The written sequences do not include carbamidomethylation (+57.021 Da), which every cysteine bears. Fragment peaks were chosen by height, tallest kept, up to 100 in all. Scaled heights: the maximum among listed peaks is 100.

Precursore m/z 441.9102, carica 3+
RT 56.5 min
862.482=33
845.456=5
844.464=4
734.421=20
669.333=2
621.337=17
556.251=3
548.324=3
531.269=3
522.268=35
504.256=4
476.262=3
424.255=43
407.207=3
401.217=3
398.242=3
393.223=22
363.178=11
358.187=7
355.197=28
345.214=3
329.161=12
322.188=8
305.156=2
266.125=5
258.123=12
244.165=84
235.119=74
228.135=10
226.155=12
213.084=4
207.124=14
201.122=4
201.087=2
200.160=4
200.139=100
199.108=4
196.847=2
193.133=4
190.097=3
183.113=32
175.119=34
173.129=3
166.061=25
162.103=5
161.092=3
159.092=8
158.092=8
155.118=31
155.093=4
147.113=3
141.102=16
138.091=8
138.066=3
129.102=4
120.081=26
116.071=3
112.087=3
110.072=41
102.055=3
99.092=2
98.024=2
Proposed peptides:
#1 NLPHQLVEAFR, very high
PTMs: none | Formula: C60H94N18O16 | Monoisotopic mass: 1322.7095 Da | Matched intensity: 55%
Matched peaks: y(1) +R (175.119) | y(2) +F (322.188) | y(3) +A (393.223) | y(4) +E (522.268) | y(5) +V (621.337) | y(6) +L (734.421) | y(7) +Q (862.482) | b(2) +NL (228.135) | y(1)-NH3 (158.092) | y(4)-H2O (504.256) | y(7)-H2O (844.464) | y(7)-NH3 (845.456) | a(2) (200.139) | internal EA (201.087) | internal PH-CO (207.124) | internal PH (235.119) | internal HQ (266.125) | internal PHQ (363.178) | internal LPHQ (476.262) | imm E (102.055) | imm H (110.072) | imm R-NH3 (112.087) | imm F (120.081)

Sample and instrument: The analysed material came from Microbacterium sp. The study examines the proteome of Microbacterium sp. HG3 exposed to 10 µM uranyl nitrate compared with unexposed control cultures. Samples were taken 30 min, 4 h and 24 h after exposure, and spectra were searched against a protein database derived from the strain's complete genome. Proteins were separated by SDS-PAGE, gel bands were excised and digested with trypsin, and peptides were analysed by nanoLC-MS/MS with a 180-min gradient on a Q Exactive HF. Recorded for this sample: strain: HG3. For digestion, trypsin was used. Note that the instrument was Q Exactive HF.